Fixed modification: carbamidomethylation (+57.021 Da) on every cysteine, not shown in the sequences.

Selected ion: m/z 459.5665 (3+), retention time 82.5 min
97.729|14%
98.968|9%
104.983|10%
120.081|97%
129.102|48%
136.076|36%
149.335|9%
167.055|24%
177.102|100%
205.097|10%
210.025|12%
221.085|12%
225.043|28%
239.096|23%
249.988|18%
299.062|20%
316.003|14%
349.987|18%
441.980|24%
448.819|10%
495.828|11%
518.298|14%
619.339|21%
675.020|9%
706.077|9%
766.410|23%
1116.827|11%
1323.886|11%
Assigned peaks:
  518.298 y(5)
  619.339 y(6)
  766.410 y(7)
  205.097 b(2)
  129.102 y(1)-H2O
  177.102 a(2)
  120.081 imm(F)
  136.076 imm(Y)
Best hit: GFYDKFTGSNLK (confidence 0.90)
Mods: none
Formula: C64H93N15O19
Calculated monoisotopic mass: 1375.6772 Da
Error: +0.3 ppm
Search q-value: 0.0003
Source protein: Uncharacterized protein (CHLRE_07g334025v5, A0A2K3DK44)
Position in protein: 68-79
Species: Chlamydomonas reinhardtii
Precursor neutral mass: 1375.678 Da
Order taken from the database: G1-F2, Y3-K5, G8-K12

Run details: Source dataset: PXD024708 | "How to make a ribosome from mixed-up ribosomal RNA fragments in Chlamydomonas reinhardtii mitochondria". The sample was prepared from Chlamydomonas reinhardtii. Protease for the digest: trypsin. Acquisition instrument: Q Exactive.